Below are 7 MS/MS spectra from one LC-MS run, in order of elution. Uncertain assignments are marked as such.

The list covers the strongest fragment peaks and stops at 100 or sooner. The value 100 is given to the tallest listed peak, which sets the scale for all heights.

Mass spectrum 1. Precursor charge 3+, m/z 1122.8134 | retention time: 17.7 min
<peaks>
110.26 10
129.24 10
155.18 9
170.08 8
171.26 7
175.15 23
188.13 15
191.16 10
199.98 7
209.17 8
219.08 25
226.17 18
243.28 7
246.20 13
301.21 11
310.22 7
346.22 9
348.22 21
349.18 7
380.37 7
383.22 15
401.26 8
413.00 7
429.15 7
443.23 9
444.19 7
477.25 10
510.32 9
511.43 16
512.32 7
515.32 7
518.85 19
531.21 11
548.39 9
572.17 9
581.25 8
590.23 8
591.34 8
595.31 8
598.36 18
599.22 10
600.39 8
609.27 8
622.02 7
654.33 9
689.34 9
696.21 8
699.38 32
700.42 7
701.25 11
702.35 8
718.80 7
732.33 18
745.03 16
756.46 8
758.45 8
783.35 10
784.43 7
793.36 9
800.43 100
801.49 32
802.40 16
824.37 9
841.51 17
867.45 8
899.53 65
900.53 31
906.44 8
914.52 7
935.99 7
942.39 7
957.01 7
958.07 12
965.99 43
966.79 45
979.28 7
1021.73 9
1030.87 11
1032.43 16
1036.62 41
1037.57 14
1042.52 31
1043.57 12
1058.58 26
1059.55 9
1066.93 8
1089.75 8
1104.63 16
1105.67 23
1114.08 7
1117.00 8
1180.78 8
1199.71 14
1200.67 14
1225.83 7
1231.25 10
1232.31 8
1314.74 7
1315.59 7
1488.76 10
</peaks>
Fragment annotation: 175.15: y1, 246.20: y2, 383.22: y3, 511.43: y4, 598.36: y5, 699.38: y6, 800.43: y7, 899.53: y8, 1036.62: y9, 518.85: y9²⁺, 1199.71: y10, 1314.74: y11, 1488.76: y13, 745.03: y13²⁺, 965.99: y17²⁺, 1030.87: y18²⁺, 1180.78: y21²⁺, 1231.25: y22²⁺, 219.08: b2, 348.22: b3, 477.25: b4, 906.44: b7, 654.33: b11²⁺, 718.80: b12²⁺, 793.36: y14-H2O²⁺, 957.01: y17-H2O²⁺, 1114.08: y20-H2O²⁺, 191.16: a2, 1117.00: p-H2O³⁺, 512.32: y4 iso1, 700.42: y6 iso1, 801.49: y7 iso1, 900.53: y8 iso1, 1037.57: y9 iso1
Candidate: M(ox)AEEN(deam)KWTDNAEPTEDSSDYHVTTSQHAR
How sure: low, 55%
Lower-ranked matches: M(ox)AEENKWTDNAEPTEDSSDYHVTTSQHAR selected as M+1, very low, 30%
Protein: Translation initiation factor IF-2 (infB, P0A706)
Organism: Escherichia coli

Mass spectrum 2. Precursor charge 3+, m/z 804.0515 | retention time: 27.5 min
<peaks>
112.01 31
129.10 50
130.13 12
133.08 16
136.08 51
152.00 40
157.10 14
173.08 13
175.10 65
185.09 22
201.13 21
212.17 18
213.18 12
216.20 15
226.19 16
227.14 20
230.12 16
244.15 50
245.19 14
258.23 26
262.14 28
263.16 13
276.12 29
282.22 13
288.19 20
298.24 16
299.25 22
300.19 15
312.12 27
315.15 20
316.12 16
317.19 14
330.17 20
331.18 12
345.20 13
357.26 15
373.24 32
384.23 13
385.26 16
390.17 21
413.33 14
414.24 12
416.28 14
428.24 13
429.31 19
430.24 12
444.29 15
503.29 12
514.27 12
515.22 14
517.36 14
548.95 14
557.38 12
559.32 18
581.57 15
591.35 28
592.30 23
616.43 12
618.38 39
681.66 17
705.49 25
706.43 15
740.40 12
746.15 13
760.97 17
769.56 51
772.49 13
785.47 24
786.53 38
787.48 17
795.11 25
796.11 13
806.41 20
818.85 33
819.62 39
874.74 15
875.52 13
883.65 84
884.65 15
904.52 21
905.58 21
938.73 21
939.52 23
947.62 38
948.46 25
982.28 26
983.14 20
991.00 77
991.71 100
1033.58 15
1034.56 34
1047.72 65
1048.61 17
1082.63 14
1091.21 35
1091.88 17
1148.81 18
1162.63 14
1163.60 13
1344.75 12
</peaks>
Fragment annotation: 175.10: y1, 705.49: y11²⁺, 769.56: y12²⁺, 818.85: y13²⁺, 883.65: y14²⁺, 947.62: y15²⁺, 991.00: y16²⁺, 1047.72: y17²⁺, 1091.21: y18²⁺, 1148.81: y19²⁺, 230.12: b2, 517.36: b5, 157.10: y1-H2O, 212.17: b2-H2O
Candidate: NN(deam)SLSQEVQNAQHQREELER
How sure: low, 60%
Lower-ranked matches: N(deam)NSLSQEVQNAQHQREELER, very low, 30%
Positional isomers that this scan does not fully resolve.
Protein: Cell division protein ZapB (zapB, P0AF38)
Organism: Escherichia coli

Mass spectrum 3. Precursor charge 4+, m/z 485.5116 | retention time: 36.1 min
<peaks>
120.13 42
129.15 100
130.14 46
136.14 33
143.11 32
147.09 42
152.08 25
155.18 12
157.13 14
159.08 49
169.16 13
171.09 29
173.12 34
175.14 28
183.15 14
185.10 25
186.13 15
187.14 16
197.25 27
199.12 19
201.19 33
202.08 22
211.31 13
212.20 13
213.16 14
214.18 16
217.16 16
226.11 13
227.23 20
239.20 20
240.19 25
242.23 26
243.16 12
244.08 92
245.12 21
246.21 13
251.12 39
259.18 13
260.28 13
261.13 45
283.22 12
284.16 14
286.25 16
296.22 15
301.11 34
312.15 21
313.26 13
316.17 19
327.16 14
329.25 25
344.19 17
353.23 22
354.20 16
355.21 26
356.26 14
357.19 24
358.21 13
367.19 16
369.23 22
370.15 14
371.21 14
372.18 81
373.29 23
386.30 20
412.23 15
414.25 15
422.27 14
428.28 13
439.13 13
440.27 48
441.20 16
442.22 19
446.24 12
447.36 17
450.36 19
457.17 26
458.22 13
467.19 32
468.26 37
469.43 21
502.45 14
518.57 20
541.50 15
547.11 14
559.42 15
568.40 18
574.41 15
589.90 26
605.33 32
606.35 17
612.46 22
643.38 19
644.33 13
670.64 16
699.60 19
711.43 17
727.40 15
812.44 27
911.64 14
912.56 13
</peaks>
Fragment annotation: 147.09: y1, 260.28: y2, 446.24: y3, 574.41: y4, 711.43: y5, 812.44: y6, 699.60: y11²⁺, 171.09: b2, 129.15: y1-H2O, 143.11: a2, 428.28: b4 or y3-H2O, 159.08: imm. W
Candidate: VAEKIDGQWVTHQWLK selected as M+1
How sure: high, 90%
Lower-ranked matches: n/a
Protein: 2,3,4,5-tetrahydropyridine-2,6-dicarboxylate N-succinyltransferase (dapD, Q8X8Y7)
Organism: Escherichia coli

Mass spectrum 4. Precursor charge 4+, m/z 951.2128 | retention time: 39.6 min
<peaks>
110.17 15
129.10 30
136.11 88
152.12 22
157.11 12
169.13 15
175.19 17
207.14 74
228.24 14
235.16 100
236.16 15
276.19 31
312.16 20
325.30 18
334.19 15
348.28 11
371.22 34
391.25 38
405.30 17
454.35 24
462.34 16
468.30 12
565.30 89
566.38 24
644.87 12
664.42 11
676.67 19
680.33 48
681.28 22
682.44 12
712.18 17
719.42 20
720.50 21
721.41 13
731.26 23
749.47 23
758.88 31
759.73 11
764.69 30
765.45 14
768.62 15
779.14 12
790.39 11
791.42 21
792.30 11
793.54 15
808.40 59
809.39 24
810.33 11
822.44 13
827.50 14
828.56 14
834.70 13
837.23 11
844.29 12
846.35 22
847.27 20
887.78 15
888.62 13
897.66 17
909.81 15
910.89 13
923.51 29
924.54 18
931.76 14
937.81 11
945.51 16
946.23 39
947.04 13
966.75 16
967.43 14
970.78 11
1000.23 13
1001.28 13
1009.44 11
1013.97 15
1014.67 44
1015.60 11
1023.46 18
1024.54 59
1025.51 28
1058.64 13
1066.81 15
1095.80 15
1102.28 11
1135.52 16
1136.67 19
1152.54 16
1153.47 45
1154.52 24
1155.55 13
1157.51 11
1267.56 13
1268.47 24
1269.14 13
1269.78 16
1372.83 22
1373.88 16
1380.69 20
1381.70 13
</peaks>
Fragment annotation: 175.19: y1, 276.19: y2, 405.30: y3, 565.30: y4, 680.33: y5, 808.40: y6, 923.51: y7, 1024.54: y8, 1153.47: y9, 1380.69: y12, 1267.56: y22²⁺, 1372.83: y24²⁺, 235.16: b2, 334.19: b3, 391.25: b4, 1058.64: b10, 945.51: b18²⁺, 1095.80: b20²⁺, 790.39: y6-H2O, 1135.52: y9-H2O, 207.14: a2, 462.34: a5 or y7²⁺, 110.17: imm. H, 136.11: imm. Y, 566.38: y4 iso1, 681.28: y5 iso1, 809.39: y6 iso1, 924.54: y7 iso1, 1025.51: y8 iso1, 1154.52: y9 iso1, 1381.70: y12 iso1
Candidate: AYVGVDPVKEPIPVRPTAHYTMGGIETDQN(deam)C(cam)ETR
How sure: very high, 98%
Lower-ranked matches: n/a
Protein: Fumarate reductase flavoprotein subunit (frdA, P00363)
Organism: Escherichia coli

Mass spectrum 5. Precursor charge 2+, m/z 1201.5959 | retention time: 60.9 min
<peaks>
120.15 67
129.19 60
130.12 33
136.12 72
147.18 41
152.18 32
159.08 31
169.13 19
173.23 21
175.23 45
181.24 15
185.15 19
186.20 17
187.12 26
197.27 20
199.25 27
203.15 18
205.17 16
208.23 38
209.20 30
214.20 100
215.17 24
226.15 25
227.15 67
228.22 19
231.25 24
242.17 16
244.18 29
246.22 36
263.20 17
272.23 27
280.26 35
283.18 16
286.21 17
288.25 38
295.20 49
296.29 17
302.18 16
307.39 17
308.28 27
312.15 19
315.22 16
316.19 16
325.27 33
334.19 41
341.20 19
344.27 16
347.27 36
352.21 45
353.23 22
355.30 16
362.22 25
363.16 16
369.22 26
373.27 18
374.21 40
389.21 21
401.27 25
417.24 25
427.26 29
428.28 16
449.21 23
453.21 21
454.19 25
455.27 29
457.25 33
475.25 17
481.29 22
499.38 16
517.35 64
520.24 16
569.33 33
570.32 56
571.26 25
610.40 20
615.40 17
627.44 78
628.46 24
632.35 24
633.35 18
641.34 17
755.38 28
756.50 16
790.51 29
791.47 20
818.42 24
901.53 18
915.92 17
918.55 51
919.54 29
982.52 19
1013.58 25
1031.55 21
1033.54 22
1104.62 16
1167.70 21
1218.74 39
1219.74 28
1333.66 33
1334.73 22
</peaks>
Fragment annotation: 147.18: y1, 246.22: y2, 347.27: y3, 517.35: y5, 632.35: y6, 818.42: y8, 1167.70: y11, 226.15: b2, 325.27: b3, 901.53: b8, 129.19: y1-H2O, 499.38: y5-H2O, 615.40: y6-NH3, 208.23: b2-H2O, 308.28: b3-NH3, 454.19: b4-H2O, 455.27: b4-NH3, 569.33: b5-H2O, 570.32: b5-NH3, 641.34: b6-NH3, 755.38: b7-H2O, 1031.55: b9-NH3, 120.15: imm. F, 136.12: imm. Y, 159.08: imm. W, 571.26: b5-NH3 iso1
Candidate: QPVFDADKFWGEYSVDGLTVK selected as M+1
How sure: very high, 99%
Lower-ranked matches: n/a
Protein: Ribosomal RNA small subunit methyltransferase C (rsmC, Q8X510)
Organism: Escherichia coli

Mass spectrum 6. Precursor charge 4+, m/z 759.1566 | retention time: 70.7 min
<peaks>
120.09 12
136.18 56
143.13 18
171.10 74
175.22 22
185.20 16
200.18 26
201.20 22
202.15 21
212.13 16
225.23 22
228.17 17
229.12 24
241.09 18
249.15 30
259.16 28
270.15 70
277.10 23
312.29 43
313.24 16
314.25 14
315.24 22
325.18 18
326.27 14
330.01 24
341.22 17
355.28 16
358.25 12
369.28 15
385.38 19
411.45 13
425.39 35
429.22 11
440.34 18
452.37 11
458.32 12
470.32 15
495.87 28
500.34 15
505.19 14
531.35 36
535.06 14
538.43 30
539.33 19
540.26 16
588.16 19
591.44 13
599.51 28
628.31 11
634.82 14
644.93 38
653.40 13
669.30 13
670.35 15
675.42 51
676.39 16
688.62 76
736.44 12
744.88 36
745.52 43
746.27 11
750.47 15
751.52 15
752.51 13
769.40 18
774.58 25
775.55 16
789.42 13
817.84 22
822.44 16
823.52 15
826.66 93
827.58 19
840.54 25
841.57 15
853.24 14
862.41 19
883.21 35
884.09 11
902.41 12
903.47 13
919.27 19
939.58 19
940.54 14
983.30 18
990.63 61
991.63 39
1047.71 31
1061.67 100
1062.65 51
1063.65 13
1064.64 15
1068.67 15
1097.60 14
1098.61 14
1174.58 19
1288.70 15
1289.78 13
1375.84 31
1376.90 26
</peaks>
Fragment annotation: 175.22: y1, 312.29: y2, 425.39: y3, 538.43: y4, 675.42: y5, 774.58: y6, 903.47: y7, 990.63: y8, 1061.67: y9, 531.35: y9²⁺, 588.16: y10²⁺, 745.52: y13²⁺, 919.27: y16²⁺, 1097.60: y19²⁺, 171.10: b2, 270.15: b3, 440.34: b5, 769.40: b9, 840.54: b10, 939.58: b11, 1068.67: b12, 634.82: b14²⁺, 751.52: b9-H2O, 822.44: b10-H2O, 143.13: a2, 136.18: imm. Y, 676.39: y5 iso1, 775.55: y6 iso1, 841.57: b10 iso1, 940.54: b11 iso1, 991.63: y8 iso1, 1062.65: y9 iso1
Candidate: VAVIGGGNTAVEEALYLSN(deam)IASEVHLIHR
How sure: low, 50%
Lower-ranked matches: VAVIGGGNTAVEEALYLSNIASEVHLIHR selected as M+1, very low, 15%
A deamidated peptide is hard to tell from a heavier isotope of the unmodified one.

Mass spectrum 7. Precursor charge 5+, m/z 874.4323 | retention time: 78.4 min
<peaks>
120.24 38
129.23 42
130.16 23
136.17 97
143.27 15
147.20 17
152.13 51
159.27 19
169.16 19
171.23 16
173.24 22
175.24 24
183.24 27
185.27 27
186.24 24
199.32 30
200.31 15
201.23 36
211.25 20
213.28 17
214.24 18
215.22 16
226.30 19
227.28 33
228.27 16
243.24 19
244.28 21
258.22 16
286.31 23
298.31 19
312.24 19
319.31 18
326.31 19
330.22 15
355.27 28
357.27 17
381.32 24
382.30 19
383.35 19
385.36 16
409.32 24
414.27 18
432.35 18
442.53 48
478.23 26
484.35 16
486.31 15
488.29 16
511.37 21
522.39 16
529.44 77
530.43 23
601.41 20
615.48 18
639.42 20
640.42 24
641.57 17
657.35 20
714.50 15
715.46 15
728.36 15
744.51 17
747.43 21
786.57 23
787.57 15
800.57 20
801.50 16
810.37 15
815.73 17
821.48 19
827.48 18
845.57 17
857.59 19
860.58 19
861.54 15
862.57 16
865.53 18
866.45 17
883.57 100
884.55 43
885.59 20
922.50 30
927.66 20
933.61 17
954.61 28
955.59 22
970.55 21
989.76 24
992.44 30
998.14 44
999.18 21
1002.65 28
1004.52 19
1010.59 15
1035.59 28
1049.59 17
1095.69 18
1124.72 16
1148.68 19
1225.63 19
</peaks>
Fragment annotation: 147.20: y1, 319.31: y3, 432.35: y4, 529.44: y5, 657.35: y6, 786.57: y7, 883.57: y8, 442.53: y8²⁺, 954.61: y9, 201.23: b2, 511.37: b4, 800.57: b7, 129.23: y1-H2O, 244.28: y2-H2O, 639.42: y6-H2O, 865.53: y8-H2O, 173.24: a2, 120.24: imm. F, 136.17: imm. Y, 530.43: y5 iso1, 787.57: y7 iso1, 884.55: y8 iso1
Candidate: EAYFAAFREYLKQAYGQALAMYHGQTYQIAPEQPLGDK selected as M+1
How sure: moderate, 65%
Lower-ranked matches: EAYFAAFREYLKQ(deam)AYGQALAMYHGQTYQIAPEQPLGDK, very low, 20%
A deamidated peptide is hard to tell from a heavier isotope of the unmodified one.
Protein: Intermembrane phospholipid transport system binding protein MlaC (mlaC, P0ADV7)
Organism: Escherichia coli

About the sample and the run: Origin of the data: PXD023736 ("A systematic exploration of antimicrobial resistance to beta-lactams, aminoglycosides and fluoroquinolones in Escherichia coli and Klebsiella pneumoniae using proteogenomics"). The sample was sourced from Escherichia coli. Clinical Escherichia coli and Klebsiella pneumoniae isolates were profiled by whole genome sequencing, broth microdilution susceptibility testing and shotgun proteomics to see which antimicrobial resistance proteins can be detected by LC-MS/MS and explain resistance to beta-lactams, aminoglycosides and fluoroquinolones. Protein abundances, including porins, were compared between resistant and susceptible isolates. The sample: material: cell pellet; medium: Mueller-Hinton II broth; time: overnight culture. Digestion enzyme: trypsin. The measurements used Orbitrap Fusion Lumos as the mass spectrometer and HCD for fragmentation. Fragments were measured at unit resolution, so match them within 0.5 m/z.